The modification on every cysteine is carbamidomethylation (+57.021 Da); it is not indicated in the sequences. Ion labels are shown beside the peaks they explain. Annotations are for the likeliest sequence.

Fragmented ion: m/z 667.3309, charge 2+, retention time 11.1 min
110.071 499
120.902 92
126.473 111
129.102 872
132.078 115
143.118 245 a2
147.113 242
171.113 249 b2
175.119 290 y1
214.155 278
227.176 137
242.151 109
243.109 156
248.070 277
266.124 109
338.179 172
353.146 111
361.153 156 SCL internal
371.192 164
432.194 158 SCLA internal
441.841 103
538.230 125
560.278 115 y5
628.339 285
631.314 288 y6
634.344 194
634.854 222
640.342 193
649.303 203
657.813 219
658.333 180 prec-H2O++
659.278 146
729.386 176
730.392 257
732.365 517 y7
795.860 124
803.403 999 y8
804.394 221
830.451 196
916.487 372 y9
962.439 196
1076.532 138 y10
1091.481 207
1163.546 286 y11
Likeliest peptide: AVSCLATAQEGAR - 99%
Monoisotopic mass: 1332.6456 Da; Explained intensity: 38%; Backbone bonds with an ion: 8 of 12; Species: Homo sapiens; Order not shown by the fragments: A1-V2, Q9-A12

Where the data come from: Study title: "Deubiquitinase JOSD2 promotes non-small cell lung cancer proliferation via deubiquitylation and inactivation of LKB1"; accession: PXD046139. The specimen is from Homo sapiens. Recorded for this sample: material: cell lysate affinity pull-down. Digestion: trypsin. Acquisition details: instrument Q Exactive Plus, fragmentation HCD.